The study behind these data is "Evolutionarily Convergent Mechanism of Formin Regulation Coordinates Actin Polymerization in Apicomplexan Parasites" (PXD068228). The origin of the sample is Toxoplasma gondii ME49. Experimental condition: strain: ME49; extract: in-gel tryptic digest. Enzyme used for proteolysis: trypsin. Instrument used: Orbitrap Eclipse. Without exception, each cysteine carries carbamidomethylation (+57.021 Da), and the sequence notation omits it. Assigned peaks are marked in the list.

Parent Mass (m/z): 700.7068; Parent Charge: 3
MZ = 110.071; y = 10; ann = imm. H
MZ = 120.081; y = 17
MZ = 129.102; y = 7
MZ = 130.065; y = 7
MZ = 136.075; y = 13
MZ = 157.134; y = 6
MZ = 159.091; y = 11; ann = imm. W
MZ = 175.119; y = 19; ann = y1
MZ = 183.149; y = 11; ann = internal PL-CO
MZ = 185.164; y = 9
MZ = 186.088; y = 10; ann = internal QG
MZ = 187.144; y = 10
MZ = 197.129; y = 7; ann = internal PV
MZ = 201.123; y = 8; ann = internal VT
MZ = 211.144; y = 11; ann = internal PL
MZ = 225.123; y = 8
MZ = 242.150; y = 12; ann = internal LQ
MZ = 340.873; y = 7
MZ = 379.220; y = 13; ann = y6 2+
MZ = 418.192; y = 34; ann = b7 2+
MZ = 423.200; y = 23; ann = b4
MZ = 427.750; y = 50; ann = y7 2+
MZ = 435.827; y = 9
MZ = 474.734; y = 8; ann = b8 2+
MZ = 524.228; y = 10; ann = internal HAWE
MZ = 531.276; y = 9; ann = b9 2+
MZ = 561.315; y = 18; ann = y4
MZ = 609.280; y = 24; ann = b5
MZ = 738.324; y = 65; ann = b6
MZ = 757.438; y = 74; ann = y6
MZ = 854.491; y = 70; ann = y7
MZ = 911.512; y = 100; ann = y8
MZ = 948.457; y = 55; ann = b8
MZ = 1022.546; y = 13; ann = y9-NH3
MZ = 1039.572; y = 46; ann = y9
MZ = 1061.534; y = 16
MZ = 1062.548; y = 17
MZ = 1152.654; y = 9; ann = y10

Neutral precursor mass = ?
2099.099 Da, found by subtracting 1.00728 from the m/z and multiplying the difference by 3.

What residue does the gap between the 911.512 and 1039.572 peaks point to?
Spacing 128.060 -> glutamine (Q), residue mass 128.059.

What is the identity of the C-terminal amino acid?
Arginine, i.e. R.

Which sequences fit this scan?
* VDHAWEPLLQGPPVTVWR - 0.99